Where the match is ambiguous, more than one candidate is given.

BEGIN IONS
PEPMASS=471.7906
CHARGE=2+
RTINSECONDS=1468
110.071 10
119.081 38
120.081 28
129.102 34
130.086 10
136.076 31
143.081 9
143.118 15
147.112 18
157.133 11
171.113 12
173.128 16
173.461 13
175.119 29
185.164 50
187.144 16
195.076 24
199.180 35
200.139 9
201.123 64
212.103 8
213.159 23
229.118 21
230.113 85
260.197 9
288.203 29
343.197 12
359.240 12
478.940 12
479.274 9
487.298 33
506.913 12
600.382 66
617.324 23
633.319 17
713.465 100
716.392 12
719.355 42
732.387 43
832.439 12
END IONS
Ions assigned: 175.119: y(1) | 288.203: y(2) | 359.240: y(3) | 487.298: y(4) | 600.382: y(5) | 713.465: y(6) | 230.113: b(2) | 343.197: b(3) | 212.103: b(2)-H2O
Putative peptide: TQIIQAIR
Confidence in the match: firm, 99%
PTMs: none | Chemical formula: C41H75N13O12 | Mass error: +0.9 ppm | Share of listed intensity explained: 36% | Backbone bonds with an ion: 6 of 7 | Order not shown by the fragments: T1-Q2

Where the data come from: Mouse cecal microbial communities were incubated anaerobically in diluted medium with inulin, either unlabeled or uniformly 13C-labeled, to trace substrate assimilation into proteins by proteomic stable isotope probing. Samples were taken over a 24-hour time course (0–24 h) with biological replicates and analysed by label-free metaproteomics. The protein sample was treated with trypsin for digestion. Mass spectrometer Orbitrap Fusion, fragmentation HCD.